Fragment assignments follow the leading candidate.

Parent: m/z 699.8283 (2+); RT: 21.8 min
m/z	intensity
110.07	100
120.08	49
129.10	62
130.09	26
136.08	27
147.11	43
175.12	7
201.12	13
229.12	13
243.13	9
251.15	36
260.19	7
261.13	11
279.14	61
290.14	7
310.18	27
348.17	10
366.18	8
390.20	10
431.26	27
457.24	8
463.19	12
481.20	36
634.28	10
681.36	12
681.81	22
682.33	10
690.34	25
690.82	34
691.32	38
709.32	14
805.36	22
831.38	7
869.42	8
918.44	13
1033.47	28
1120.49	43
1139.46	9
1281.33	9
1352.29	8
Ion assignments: 110.07 is imm(H), 129.10 is y1-H2O, 130.09 is y1-NH3, 147.11 is y1, 201.12 is int(DI-CO), 229.12 is int(DI), 251.15 is a2, 260.19 is y2, 261.13 is b2-H2O, 279.14 is b2, 348.17 is b3-H2O, 366.18 is b3, 431.26 is y4, 463.19 is b4-H2O, 481.20 is b4, 690.34 is y7, 690.82 is precursor-H2O(2+), 691.32 is precursor-NH3(2+), 709.32 is b6, 805.36 is y8, 918.44 is y9, 1033.47 is y10, 1120.49 is y11, 1139.46 is b11
ID: [+27.9949]-LHSDIDSGDGNIK
P(correct): 0.90
Modifications: formylation on the N-terminus
Molecular formula: C57H91N17O24
Explained intensity: 75%
Backbone bonds with an ion: 8 of 12
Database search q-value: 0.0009
Organism: Homo sapiens
Neutral mass: 1397.642 Da

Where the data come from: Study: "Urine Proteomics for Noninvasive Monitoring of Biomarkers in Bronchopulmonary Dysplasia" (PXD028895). Material from Homo sapiens was analysed. The sample: material: urine; time: within 72 hours of birth; extract: MStern Blotting tryptic digest. The digest was prepared with trypsin. Precursors were fragmented using HCD; instrument: Q Exactive.